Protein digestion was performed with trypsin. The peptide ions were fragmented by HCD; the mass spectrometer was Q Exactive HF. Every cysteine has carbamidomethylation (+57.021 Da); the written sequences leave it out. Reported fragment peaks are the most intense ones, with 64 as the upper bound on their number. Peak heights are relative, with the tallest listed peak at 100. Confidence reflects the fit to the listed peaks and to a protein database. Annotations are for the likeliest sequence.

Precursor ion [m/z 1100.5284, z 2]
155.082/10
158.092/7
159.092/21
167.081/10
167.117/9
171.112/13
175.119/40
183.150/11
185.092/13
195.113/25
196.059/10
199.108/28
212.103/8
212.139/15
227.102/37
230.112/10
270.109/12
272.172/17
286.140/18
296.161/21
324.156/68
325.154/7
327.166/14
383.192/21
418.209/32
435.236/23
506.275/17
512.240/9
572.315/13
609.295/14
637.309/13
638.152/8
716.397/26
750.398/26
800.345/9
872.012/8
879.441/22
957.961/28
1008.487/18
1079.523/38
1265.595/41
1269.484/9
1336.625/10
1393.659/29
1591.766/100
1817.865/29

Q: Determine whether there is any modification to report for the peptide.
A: No, none.

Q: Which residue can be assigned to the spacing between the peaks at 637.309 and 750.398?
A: The peaks are 113.089 apart, matching leucine or isoleucine (L/I) with residue mass 113.084.

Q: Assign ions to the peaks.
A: 1591.766 -> y14, 324.156 -> int(PPE), 1265.595 -> y10, 175.119 -> y1, 1079.523 -> y9, 227.102 -> int(PE), 418.209 -> y3-NH3, 1817.865 -> y16, 1393.659 -> y12, 199.108 -> int(PT), 957.961 -> y17++, 750.398 -> y6, 195.113 -> int(PP), 435.236 -> y3, 879.441 -> y7, 383.192 -> b4, 159.092 -> imm(W), 286.140 -> b3, 1008.487 -> y8, 506.275 -> y4, 327.166 -> int(PTGA), 609.295 -> b6, 637.309 -> y5, 171.112 -> b2, 270.109 -> int(GDP), 1336.625 -> y11, 230.112 -> int(TGA), 167.117 -> int(PP-CO), 212.103 -> int(TGA-H2O), 158.092 -> y1-NH3

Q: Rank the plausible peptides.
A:
* IGDPPEPTGAWAEEIMAPYR (confidence 99%)

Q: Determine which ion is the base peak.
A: Peak m/z 1591.766 -> y14: the last 14 residues (PTGAWAEEIMAPYR), charge 1+.